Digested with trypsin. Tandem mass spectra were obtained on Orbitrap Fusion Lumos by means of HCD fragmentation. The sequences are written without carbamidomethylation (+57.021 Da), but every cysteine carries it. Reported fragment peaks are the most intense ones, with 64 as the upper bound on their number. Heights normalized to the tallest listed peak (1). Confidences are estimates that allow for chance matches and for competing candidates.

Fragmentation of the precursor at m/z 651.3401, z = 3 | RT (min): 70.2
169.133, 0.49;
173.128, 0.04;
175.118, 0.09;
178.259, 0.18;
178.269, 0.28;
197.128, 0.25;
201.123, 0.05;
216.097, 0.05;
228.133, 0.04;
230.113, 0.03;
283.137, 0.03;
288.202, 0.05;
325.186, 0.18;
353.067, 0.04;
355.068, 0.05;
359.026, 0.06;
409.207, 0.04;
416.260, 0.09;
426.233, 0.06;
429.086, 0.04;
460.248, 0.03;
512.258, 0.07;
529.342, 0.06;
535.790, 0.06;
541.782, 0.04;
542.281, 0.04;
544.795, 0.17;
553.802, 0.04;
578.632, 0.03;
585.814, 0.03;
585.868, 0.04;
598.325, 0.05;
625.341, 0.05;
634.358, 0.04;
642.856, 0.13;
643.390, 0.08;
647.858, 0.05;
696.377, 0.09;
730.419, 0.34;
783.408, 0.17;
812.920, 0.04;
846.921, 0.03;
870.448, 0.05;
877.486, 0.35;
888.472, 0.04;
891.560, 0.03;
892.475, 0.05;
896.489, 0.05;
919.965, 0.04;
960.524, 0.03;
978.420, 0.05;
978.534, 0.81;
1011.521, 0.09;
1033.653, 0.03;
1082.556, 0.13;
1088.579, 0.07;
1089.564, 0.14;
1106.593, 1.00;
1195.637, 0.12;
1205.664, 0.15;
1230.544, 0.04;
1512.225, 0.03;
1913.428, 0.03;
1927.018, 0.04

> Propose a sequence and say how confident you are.
LSQEEAVLADLSALEAHR (99%)

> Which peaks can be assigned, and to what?
y7 at 783.408, y10 at 1082.556, y11 at 1195.637, y9 at 1011.521, y1 at 175.118, y6 at 696.377, y4 at 512.258, y11^2 at 598.325, b2 at 201.123, y12^2 at 647.858, b8 at 870.448, y8 at 896.489, y5 at 625.341, a2 at 173.128, y17^2 at 919.965, y10^2 13C at 542.281, y10^2 at 541.782

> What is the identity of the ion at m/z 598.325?
Ion: y11^2. m/z: 598.325. Corresponds to the last 11 residues (LADLSALEAHR), charge 2+.

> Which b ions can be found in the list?
b2 and b8.